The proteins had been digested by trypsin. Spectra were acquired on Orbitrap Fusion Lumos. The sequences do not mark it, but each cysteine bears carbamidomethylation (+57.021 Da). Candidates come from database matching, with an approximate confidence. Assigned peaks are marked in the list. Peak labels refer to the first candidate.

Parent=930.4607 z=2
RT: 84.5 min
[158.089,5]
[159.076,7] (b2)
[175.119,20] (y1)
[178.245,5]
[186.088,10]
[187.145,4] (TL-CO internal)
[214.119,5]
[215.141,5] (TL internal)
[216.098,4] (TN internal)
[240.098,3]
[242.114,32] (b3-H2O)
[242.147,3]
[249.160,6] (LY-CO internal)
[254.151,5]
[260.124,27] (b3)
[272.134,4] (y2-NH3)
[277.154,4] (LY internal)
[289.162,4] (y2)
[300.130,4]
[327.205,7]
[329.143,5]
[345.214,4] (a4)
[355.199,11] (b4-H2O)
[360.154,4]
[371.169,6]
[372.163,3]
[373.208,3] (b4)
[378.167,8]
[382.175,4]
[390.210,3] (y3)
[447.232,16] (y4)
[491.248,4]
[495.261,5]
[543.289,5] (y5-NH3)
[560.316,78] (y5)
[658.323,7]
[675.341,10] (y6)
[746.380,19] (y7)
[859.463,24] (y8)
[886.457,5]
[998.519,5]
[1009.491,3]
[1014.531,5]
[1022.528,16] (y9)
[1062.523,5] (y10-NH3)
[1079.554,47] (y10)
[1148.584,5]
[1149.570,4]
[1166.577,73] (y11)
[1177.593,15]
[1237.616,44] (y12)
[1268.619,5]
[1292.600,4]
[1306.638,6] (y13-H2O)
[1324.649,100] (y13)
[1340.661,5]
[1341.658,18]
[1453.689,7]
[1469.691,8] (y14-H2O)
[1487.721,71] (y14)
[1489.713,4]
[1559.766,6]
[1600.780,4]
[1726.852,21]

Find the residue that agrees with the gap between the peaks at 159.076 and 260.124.
The two peaks differ by 101.048; this matches threonine (T), residue mass 101.048.

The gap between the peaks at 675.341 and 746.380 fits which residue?
Gap: 71.039 | Match: alanine (A) | Residue mass: 71.037

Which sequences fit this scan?
1) TGTLYSASGYIADLGTNR 0.99
Apparently also in the isolation window: NANAFYYQQLQNLDR, 2+, precursor 929.45. Ions: 186.088 b2 | 300.130 b3 | 371.169 b4 | 1014.531 y8 | 1177.593 y9 | 1340.661 y10